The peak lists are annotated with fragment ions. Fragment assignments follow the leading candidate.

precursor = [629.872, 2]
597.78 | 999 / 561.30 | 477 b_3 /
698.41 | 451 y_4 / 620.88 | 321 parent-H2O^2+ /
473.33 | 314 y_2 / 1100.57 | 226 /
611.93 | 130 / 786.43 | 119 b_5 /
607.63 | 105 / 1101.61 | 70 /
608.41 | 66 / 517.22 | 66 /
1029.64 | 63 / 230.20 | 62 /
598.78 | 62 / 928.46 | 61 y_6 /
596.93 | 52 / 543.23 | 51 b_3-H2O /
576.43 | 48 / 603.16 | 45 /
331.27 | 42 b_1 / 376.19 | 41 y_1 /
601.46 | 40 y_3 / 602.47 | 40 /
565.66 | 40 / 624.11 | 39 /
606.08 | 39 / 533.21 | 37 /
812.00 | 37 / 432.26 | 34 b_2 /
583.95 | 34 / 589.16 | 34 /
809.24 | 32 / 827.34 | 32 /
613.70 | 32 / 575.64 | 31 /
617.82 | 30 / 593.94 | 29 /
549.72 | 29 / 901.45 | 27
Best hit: [TMT6plex]-TTEPQPK[TMT6plex] 0.99
PTMs: a TMT 6/10/11-plex tag on the N-terminus and a TMT 6/10/11-plex tag on K7
Formula: C50[13C]8H97N11[15N]2O17
Monoisotopic mass: 1257.7334 Da
Matched intensity: 43%
Protein: Neutrophil cytosol factor 2 (Ncf2, A7E3N2)
Precursor neutral mass: 1257.729 Da

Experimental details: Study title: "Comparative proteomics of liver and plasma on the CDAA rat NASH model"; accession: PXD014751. This one is from Rattus norvegicus. Experimental condition: strain: Han Wistar (RjHan:WI); time: 12 weeks on diet; diet: CDAA and CSAA animals mixed in one TMT plex. The peptides result from digestion with trypsin. How were the spectra acquired? On Orbitrap Fusion Lumos, using CID. MS2 resolution: low (0.5 m/z tolerance).